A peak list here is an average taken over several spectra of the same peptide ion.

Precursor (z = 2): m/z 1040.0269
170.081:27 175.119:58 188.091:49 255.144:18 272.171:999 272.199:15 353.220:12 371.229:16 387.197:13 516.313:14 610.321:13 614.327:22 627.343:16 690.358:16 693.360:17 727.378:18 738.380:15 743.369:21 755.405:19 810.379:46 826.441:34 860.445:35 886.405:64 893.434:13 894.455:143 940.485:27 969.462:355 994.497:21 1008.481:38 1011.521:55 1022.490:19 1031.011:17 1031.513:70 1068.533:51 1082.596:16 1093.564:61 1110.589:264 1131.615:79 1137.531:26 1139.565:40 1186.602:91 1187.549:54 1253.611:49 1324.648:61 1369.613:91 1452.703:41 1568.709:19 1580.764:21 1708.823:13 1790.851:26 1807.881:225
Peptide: KLEQQQANAVPEEQVDPR
Certainty: 99%
Elemental formula: C87H143N27O32
Calculated mass: 2078.0392 Da
Explained intensity: 75%
Cleavages seen: 13 of 17
Protein's organism: Escherichia coli
Stretches of unproven order: K1-E3, P11-E12, Q14-V15
Peak labels: y1 175.12, y2 272.17, y3 387.20, y5 614.33, y6 743.37, y8 969.46, y9 1068.53, y10 1139.57, y11 1253.61, y12 1324.65, y13 1452.70, y14 1580.76, y15 1708.82, b3 371.23, b5 627.34, b6 755.41, b7 826.44, b8 940.49, b9 1011.52, b10 1110.59, b16 1807.88, y2-17 255.14, b3-18 353.22, b5-17 610.32, b6-17 738.38, b9-17 994.50, b10-17 1093.56, b16-17 1790.85, a10 1082.60, parent-17^2 1031.51

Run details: Species: Escherichia coli. Tandem mass spectra were obtained by HCD.